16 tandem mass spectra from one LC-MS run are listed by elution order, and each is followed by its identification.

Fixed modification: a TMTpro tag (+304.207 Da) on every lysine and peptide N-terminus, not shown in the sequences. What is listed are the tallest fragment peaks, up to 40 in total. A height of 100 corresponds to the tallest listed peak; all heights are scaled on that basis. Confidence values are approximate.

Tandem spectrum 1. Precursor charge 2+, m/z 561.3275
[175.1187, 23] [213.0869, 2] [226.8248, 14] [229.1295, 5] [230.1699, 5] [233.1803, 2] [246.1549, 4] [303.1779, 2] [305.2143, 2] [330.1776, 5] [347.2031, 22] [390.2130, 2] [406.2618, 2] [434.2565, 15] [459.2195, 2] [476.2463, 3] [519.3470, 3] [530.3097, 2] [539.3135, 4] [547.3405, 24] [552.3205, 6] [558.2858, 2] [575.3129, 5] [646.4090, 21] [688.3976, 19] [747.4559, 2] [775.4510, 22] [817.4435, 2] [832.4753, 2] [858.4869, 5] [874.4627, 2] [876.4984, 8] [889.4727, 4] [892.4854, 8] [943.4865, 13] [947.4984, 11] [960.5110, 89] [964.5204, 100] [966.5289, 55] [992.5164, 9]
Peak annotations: 175.1187 y1 +R, 246.1549 y2 +A, 347.2031 y3 +T, 476.2463 y4 +E, 575.3129 y5 +V, 688.3976 y6 +I, 434.2565 b1 +E, 547.3405 b2 +I, 646.4090 b3 +V, 775.4510 b4 +E, 876.4984 b5 +T, 229.1295 y2-NH3, 330.1776 y3-NH3, 459.2195 y4-NH3, 558.2858 y5-NH3, 858.4869 b5-H2O, 406.2618 a1, 519.3470 a2, 747.4559 a4, 552.3205 prec-H2O^2, 305.2143 tag ion
Ranked matches:
1. EIVETAR, probability 0.99
Modified residues: only the fixed ones
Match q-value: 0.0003
Source protein: Small ribosomal subunit protein uS10 (rpsJ, Q6MJ14)

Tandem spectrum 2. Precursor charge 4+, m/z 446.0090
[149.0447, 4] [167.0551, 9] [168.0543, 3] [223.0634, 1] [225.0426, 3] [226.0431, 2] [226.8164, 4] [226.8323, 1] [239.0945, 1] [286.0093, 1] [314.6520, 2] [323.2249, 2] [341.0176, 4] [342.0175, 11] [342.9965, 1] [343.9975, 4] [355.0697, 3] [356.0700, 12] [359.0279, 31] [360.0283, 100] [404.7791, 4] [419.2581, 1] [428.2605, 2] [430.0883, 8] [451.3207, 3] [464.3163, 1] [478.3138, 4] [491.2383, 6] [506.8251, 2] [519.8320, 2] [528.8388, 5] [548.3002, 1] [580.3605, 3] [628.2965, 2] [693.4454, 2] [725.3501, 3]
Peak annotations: 491.2383 y5, 628.2965 y6 +H, 314.6520 y6^2, 725.3501 y7 +P, 404.7791 b2^2 +KA, 478.3138 b3^2 +F, 528.8388 b4^2 +T, 519.8320 b4-H2O^2
Ranked matches:
1. KAFTPHGGMAR, probability 0.90
Modified residues: only the fixed ones
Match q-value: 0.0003
Source protein: L-sorbosone dehydrogenase (Bd0814, Q6MPN4)

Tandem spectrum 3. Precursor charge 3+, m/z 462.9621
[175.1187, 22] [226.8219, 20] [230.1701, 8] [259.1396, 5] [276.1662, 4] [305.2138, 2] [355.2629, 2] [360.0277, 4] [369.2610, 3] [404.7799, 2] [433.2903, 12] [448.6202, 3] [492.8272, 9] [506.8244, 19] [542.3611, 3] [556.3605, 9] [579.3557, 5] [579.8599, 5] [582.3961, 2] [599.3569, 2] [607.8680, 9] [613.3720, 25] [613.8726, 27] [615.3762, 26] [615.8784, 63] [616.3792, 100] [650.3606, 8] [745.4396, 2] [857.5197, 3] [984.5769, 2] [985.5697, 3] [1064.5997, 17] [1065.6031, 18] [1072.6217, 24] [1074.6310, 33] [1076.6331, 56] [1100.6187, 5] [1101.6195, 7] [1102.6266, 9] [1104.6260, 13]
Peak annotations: 175.1187 y1 +R, 276.1662 y2 +T, 650.3606 y6, 369.2610 b1^2 +K, 404.7799 b2^2 +A, 433.2903 b3^2 +G, 506.8244 b4^2 +F, 556.3605 b5^2 +V, 259.1396 y2-NH3, 305.2138 tag ion
Ranked matches:
1. KAGFVTR, probability 0.90
Modified residues: only the fixed ones
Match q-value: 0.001
Source protein: Small ribosomal subunit protein uS9 (rpsI, Q6MQH4)

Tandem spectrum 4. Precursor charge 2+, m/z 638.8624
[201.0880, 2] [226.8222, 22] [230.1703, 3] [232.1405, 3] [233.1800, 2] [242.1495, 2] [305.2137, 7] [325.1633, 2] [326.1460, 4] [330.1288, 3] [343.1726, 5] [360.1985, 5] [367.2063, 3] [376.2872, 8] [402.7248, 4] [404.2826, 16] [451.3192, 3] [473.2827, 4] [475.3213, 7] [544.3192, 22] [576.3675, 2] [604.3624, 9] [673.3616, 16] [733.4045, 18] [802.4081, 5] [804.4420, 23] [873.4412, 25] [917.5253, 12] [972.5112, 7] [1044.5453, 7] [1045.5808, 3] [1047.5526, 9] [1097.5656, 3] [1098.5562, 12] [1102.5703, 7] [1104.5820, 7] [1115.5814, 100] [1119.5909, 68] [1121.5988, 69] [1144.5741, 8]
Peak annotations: 232.1405 y2 +GR, 360.1985 y3 +Q, 473.2827 y4 +L, 544.3192 y5 +A, 673.3616 y6 +E, 802.4081 y7 +E, 873.4412 y8 +A, 404.2826 b1 +V, 475.3213 b2 +A, 604.3624 b3 +E, 733.4045 b4 +E, 804.4420 b5 +A, 917.5253 b6 +L, 1045.5808 b7 +Q, 343.1726 y3-NH3, 376.2872 a1, 576.3675 a3, 330.1288 AEE internal, 305.2137 tag ion
Ranked matches:
1. VAEEALQGR, probability 0.99
Modified residues: only the fixed ones
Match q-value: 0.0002
Source protein: UDP-N-acetylmuramoyl-L-alanyl-D-glutamate--2,6-diaminopimelate ligase (murE, Q6MIF4)

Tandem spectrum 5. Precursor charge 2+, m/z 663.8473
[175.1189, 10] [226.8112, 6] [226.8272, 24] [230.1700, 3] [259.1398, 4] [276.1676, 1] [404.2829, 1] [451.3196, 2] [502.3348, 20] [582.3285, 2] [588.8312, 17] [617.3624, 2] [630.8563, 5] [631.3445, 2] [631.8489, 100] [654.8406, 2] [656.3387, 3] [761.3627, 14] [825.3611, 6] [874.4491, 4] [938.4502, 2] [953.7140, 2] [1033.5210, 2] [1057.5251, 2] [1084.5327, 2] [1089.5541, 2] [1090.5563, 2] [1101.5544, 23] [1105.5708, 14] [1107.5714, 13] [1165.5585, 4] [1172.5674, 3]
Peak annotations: 175.1189 y1 +R, 276.1676 y2 +T, 502.3348 y4 +IL, 617.3624 y5 +D, 825.3611 b4, 938.4502 b5 +I, 259.1398 y2-NH3, 761.3627 b4-CH4SO, 874.4491 b5-CH4SO, 1033.5210 b6-H2O, 631.8489 prec-CH4SO^2, 654.8406 prec-H2O^2
Ranked matches:
1. M(ox)EEDILTR, probability 0.99
Modified residues: oxidation on M1
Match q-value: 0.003
Source protein: protein-secreting ATPase (Bd1596, Q6MMN0)

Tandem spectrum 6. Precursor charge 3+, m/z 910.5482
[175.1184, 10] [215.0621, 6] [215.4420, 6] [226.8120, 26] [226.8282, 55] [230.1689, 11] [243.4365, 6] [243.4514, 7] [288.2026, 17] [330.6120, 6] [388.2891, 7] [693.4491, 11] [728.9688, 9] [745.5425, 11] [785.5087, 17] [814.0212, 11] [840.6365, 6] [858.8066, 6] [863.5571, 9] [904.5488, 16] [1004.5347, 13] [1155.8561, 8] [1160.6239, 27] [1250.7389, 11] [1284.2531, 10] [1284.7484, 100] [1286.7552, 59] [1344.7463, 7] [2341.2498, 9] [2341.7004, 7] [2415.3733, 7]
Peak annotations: 175.1184 y1 +R, 288.2026 y2 +L, 1004.5347 y10, 1160.6239 y12 +GV, 1344.7463 y14 +AL, 693.4491 b4^2, 728.9688 b5^2 +A, 785.5087 b6^2 +L, 814.0212 b7^2 +G, 863.5571 b8^2 +V, 904.5488 prec-H2O^3
Ranked matches:
1. KKSEALGVSTVTAGAELR, probability 0.90
Modified residues: only the fixed ones
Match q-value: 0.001
Source protein: NolG efflux transporter (B9G79_10045, A0A1Z3N8S7)

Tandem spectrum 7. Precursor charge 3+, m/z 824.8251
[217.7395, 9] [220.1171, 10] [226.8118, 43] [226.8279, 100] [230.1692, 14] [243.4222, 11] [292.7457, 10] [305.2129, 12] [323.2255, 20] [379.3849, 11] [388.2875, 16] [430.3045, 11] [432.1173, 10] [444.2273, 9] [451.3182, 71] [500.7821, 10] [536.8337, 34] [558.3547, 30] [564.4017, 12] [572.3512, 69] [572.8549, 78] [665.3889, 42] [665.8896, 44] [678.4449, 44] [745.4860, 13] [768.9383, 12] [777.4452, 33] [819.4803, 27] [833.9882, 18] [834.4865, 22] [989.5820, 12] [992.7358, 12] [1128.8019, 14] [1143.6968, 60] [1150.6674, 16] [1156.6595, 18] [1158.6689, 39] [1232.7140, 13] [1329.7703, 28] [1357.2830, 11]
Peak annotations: 451.3182 y1 +K, 564.4017 y2 +L, 678.4449 y3 +N, 1232.7140 y8, 1329.7703 y9 +P, 665.3889 y9^2, 536.8337 b4^2, 1143.6968 b5 +A, 572.3512 b5^2, 777.4452 b9^2, 833.9882 b10^2 +I, 305.2129 tag ion, 572.8549 b5^2 iso1, 665.8896 y9^2 iso1, 834.4865 b10^2 iso1
Ranked matches:
1. SKTFAPPSEIQNLK, probability 0.99
Modified residues: only the fixed ones
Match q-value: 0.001
Source protein: Hypothetical abductin-like protein (Bd0834, Q6MPL5)

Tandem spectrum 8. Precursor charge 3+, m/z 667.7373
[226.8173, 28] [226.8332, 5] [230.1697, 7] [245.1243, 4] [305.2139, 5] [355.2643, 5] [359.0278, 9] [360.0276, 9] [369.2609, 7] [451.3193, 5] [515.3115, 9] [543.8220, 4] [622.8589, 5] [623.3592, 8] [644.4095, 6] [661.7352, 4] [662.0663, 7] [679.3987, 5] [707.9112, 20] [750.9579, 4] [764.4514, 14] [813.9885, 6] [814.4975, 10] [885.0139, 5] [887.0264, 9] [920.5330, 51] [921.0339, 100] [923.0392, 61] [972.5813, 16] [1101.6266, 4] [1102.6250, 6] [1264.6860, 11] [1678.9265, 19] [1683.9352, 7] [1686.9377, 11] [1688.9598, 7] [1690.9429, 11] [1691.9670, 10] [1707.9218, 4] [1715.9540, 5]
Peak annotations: 644.4095 y6, 972.5813 y10, 1101.6266 y11 +E, 1264.6860 y12 +Y, 369.2609 b1^2 +K, 515.3115 b3^2 +YE, 543.8220 b4^2 +G, 622.8589 b6^2 +TG, 679.3987 b7^2 +L, 707.9112 b8^2 +G, 764.4514 b9^2 +L, 813.9885 b10^2 +V, 245.1243 y2-NH3, 661.7352 prec-H2O^3, 662.0663 prec-NH3^3, 305.2139 tag ion, 623.3592 b6^2 iso1, 814.4975 b10^2 iso1
Ranked matches:
1. KYEGTGLGLVLSR, probability 0.99
Modified residues: only the fixed ones
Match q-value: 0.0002
Source protein: histidine kinase (Bd0584, Q6MQ95)

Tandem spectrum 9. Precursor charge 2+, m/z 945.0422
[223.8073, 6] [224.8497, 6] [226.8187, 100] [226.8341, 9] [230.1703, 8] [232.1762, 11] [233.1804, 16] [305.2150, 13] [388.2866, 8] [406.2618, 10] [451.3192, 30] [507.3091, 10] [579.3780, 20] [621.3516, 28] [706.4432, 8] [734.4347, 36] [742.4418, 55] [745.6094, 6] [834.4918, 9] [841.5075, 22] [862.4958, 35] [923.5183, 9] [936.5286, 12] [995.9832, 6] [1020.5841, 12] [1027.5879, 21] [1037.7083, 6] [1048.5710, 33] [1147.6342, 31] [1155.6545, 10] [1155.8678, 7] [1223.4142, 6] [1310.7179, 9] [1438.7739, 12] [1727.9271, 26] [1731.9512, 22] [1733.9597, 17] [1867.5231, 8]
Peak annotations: 451.3192 y1 +K, 579.3780 y2 +Q, 742.4418 y3 +Y, 841.5075 y4 +V, 1027.5879 y5 +W, 1155.6545 y6 +Q, 406.2618 b1 +T, 507.3091 b2 +T, 621.3516 b3 +N, 734.4347 b4 +I, 862.4958 b5 +Q, 1048.5710 b6 +W, 1147.6342 b7 +V, 1310.7179 b8 +Y, 1438.7739 b9 +Q, 706.4432 a4, 1020.5841 a6, 936.5286 prec-NH3^2, 305.2150 tag ion
Ranked matches:
1. TTNIQWVYQK, probability 0.99
Modified residues: only the fixed ones
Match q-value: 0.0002
Source protein: Gliding-motility protein MglA (MglA, Q6MH29)

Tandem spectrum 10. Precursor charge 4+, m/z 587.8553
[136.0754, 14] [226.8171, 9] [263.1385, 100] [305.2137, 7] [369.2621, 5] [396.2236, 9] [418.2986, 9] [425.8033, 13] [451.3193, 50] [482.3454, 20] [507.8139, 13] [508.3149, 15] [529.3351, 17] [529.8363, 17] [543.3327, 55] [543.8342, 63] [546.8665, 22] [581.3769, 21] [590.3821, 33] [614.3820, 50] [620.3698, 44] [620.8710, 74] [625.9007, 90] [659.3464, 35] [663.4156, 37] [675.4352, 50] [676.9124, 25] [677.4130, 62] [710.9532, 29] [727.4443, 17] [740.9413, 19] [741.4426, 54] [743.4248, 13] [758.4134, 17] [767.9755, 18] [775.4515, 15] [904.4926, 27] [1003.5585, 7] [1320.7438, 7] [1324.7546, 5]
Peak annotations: 451.3193 y1 +K, 614.3820 y2 +Y, 743.4248 y3 +E, 369.2621 b1^2 +K, 425.8033 b2^2 +L, 482.3454 b3^2 +I, 546.8665 b4^2 +E, 590.3821 b5^2 +S, 625.9007 b6^2 +A, 675.4352 b7^2 +V, 710.9532 b8^2 +A, 767.9755 b9^2 +N, 581.3769 b5-H2O^2, 136.0754 imm. Y, 305.2137 tag ion
Ranked matches:
1. KLIESAVANAEYK, probability 0.99
Modified residues: only the fixed ones
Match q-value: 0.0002
Source protein: Large ribosomal subunit protein uL22 (rplV, Q6MJ19)
Probable co-eluting peptide: ILEDEVVGVEAQR (3+, m/z 587.66): 659.3464 y6, 758.4134 y7, 775.4515 b4, 904.4926 b5, 1003.5585 b6

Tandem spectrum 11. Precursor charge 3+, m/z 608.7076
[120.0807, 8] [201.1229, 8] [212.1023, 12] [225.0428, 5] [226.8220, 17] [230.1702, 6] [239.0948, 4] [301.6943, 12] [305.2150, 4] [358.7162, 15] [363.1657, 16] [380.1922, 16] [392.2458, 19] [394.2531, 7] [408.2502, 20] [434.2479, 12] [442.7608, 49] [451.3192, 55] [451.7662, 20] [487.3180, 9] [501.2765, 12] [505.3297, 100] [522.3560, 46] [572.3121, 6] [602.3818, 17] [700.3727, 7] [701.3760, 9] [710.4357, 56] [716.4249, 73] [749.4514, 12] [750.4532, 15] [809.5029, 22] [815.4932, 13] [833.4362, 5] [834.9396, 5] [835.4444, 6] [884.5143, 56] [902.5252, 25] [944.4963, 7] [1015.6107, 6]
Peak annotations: 451.3192 y1 +K, 522.3560 y2 +A, 710.4357 y4 +TS, 809.5029 y5 +V, 408.2502 y9^3, 392.2458 b1 +S, 505.3297 b2 +L, 602.3818 b3 +P, 716.4249 b4 +N, 815.4932 b5 +V, 902.5252 b6 +S, 1015.6107 b7 +I, 487.3180 b2-H2O, 884.5143 b6-H2O, 201.1229 SI internal, 212.1023 PN internal, 305.2150 tag ion
Ranked matches:
1. SLPNVSIVTSAK, probability 0.99
Modified residues: only the fixed ones
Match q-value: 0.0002
Source protein: Alkyl hydroperoxide reductase, subunit F (ahpF, Q6MK91)

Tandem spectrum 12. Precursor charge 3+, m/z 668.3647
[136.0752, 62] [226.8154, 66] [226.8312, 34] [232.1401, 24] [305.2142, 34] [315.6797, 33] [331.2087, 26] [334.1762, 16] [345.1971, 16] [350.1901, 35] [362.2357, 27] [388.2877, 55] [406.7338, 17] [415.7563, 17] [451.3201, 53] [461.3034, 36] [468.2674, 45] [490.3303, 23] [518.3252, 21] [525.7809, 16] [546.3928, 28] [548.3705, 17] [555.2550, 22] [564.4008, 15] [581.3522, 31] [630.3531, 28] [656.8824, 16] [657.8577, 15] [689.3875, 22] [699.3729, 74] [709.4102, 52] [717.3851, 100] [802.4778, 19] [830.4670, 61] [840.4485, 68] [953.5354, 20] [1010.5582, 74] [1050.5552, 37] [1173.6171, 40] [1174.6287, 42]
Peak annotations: 232.1401 y2 +GR, 331.2087 y3 +V, 468.2674 y4 +H, 581.3522 y5 +L, 709.4102 y6 +Q, 840.4485 y7 +M, 953.5354 y8 +L, 1010.5582 y9 +G, 1173.6171 y10 +Y, 362.2357 b1 +G, 630.3531 b4 +PNG, 717.3851 b5 +S, 830.4670 b6 +L, 1050.5552 b8 +YG, 699.3729 b5-H2O, 689.3875 a5, 802.4778 a6, 334.1762 LYG internal, 136.0752 imm. Y, 305.2142 tag ion, 1174.6287 y10 iso1
Ranked matches:
1. GPNGSLYGLMQLHVGR, probability 0.99
Modified residues: only the fixed ones
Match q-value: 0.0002
Source protein: Transglycosylase SLT domain-containing protein (Bd1220, Q6MNM6)

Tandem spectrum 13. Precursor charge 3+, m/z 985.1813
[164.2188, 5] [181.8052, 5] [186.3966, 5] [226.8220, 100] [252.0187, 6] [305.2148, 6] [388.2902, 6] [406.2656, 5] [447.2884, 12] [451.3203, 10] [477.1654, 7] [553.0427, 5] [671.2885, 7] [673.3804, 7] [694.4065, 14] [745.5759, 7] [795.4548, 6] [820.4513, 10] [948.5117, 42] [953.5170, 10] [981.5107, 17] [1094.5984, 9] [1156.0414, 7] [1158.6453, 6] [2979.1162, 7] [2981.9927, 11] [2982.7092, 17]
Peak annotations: 451.3203 y1 +K, 694.4065 y4 +GGE, 795.4548 y5 +T, 981.5107 y7 +GE, 1094.5984 y8 +L, 447.2884 b2 +AA, 673.3804 b4 +PE, 820.4513 b5 +F, 948.5117 b6 +Q, 1158.6453 b8 +PL, 671.2885 PLSEDE internal, 305.2148 tag ion
Ranked matches:
1. AAPEFQPLSEDELQLGETGGEK, probability 0.90
Modified residues: only the fixed ones
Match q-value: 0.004
Source protein: Uncharacterized protein (Bd1937, Q6MLR9)

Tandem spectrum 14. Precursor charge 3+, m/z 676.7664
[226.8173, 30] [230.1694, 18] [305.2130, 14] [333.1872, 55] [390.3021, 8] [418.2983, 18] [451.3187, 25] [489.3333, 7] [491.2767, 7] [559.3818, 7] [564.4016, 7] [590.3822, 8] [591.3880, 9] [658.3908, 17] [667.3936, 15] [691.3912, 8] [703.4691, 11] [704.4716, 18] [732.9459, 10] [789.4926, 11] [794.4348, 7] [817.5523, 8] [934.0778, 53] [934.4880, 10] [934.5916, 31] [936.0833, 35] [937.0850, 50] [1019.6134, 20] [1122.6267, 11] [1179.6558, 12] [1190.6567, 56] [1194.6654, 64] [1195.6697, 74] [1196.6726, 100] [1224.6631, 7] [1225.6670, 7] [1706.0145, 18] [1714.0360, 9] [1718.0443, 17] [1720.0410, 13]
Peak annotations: 451.3187 y1 +K, 564.4016 y2 +L, 491.2767 b2 +GE, 691.3912 b4 +VT, 732.9459 b8^2, 789.4926 b9^2 +L, 667.3936 b7-H2O^2, 305.2130 tag ion
Ranked matches:
1. GEVTIKDLLK, probability 0.90
Modified residues: only the fixed ones
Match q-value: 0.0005
Source protein: Pilus assembly protein (B9G79_14540, A0A1Z3NB73)

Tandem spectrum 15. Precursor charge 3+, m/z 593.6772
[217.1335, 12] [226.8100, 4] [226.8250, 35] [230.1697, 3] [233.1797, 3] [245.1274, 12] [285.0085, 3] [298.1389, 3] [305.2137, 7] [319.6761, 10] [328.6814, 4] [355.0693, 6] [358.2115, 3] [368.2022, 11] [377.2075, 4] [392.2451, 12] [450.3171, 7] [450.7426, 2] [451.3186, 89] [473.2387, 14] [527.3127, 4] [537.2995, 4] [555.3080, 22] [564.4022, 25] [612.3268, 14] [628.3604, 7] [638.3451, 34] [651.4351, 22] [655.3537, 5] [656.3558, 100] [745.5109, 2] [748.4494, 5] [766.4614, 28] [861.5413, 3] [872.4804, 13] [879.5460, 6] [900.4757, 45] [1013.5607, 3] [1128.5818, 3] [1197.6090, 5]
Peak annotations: 451.3186 y1 +K, 564.4022 y2 +L, 651.4351 y3 +S, 766.4614 y4 +D, 879.5460 y5 +L, 392.2451 b1 +S, 555.3080 b2 +Y, 656.3558 b3 +T, 900.4757 b5 +PF, 1013.5607 b6 +L, 1128.5818 b7 +D, 748.4494 y4-H2O, 861.5413 y5-H2O, 537.2995 b2-H2O, 638.3451 b3-H2O, 1197.6090 b8-H2O, 527.3127 a2, 628.3604 a3, 872.4804 a5, 217.1335 PF-CO internal, 245.1274 PF internal, 358.2115 PFL internal, 473.2387 PFLD internal, 305.2137 tag ion
Ranked matches:
1. SYTPFLDSLK, probability 0.99
Modified residues: only the fixed ones
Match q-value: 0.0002
Source protein: Putative sulfatase (Bd2884, Q6MJ97)

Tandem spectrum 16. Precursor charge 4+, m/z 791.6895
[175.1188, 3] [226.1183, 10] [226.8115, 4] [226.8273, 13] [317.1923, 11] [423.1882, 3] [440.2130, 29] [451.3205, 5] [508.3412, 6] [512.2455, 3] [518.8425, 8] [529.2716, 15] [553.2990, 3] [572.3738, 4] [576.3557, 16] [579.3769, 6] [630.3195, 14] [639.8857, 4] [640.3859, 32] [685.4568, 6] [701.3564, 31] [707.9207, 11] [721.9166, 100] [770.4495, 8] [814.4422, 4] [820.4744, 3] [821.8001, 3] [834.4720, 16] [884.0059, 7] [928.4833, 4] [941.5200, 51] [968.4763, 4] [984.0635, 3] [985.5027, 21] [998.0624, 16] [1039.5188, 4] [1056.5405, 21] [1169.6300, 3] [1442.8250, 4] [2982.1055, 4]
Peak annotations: 175.1188 y1 +R, 317.1923 y3 +AA, 529.2716 y5 +PD, 630.3195 y6 +T, 701.3564 y7 +A, 814.4422 y8 +L, 928.4833 y9 +N, 985.5027 y10 +G, 1056.5405 y11 +A, 1169.6300 y12 +I, 518.8425 b3^2 +WLK, 576.3557 b4^2 +D, 640.3859 b5^2 +Q, 1442.8250 b6 +Y, 721.9166 b6^2, 770.4495 b7^2 +P, 834.4720 b8^2 +Q, 884.0059 b9^2 +V, 941.5200 b10^2 +D, 998.0624 b11^2 +L, 512.2455 y5-NH3, 968.4763 y10-NH3, 1039.5188 y11-NH3, 226.1183 PQ internal, 440.2130 PQVD internal, 553.2990 PQVDL internal
Ranked matches:
1. WLKDQYPQVDLIAGNLATPDAAR, probability 0.99
Modified residues: only the fixed ones
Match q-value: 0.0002
Source protein: Guanosine monophosphate reductase (B9G79_10140, A0A1Z3N8V4)

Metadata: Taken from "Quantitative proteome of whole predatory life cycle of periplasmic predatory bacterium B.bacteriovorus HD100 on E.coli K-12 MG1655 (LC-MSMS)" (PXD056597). The sample is from Bdellovibrio bacteriovorus HD100. Sample details: strain: HD100 and K-12 MG1655; material: cell pellet; genotype: wild type; medium: Ca/HEPES buffer. Protein digestion was performed with trypsin. Instrument used: Orbitrap Fusion Lumos.